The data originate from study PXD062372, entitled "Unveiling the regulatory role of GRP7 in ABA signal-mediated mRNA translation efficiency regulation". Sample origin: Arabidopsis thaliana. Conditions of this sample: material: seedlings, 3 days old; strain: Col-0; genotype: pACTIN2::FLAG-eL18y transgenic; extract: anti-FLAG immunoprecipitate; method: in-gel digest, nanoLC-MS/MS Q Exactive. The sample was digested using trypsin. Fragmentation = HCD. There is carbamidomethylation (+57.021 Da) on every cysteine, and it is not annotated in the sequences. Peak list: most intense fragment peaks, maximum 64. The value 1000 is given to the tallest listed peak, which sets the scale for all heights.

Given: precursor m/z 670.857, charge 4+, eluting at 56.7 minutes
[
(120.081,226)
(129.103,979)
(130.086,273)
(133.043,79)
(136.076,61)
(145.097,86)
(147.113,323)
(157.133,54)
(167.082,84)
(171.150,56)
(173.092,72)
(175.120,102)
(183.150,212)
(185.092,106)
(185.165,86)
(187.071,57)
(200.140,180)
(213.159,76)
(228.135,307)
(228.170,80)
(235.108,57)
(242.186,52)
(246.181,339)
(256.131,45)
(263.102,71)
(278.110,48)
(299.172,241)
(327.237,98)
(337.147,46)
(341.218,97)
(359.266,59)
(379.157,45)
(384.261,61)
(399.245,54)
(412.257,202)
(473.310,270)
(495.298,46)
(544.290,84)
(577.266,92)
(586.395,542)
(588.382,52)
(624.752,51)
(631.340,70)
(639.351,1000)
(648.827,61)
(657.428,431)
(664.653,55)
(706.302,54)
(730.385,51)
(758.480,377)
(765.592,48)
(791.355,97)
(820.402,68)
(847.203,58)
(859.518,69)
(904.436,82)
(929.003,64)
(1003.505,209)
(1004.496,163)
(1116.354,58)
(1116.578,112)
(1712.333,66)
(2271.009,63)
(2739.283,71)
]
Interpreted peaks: y1 +K 147.113, y2 +V 246.181, y3 +I 359.266, y4 +N 473.310, y5 +L 586.395, y6 +A 657.428, y7 +T 758.480, y8 +T 859.518, b2 +KV 228.170, b3 +V 327.237, b4 +G 384.261, b5 +C 544.290, b7 +SC 791.355, b8 +L 904.436, b9 +V 1003.505, b10 +I 1116.578, y1-H2O 129.103, y1-NH3 130.086, internal ALN 299.172, internal LNI 341.218, internal ALNI 412.257, immonium F 120.081, immonium C(cam) 133.043
Possible sequences:
#1 KVVGCSCLVIKDFGEETTALNIVK | 99%
Modifications: only the fixed ones; Chemical formula: C117H198N30O37S2; Calculated mass: 2679.3976 Da; Explained intensity: 56%; Neutral mass: 2679.399 Da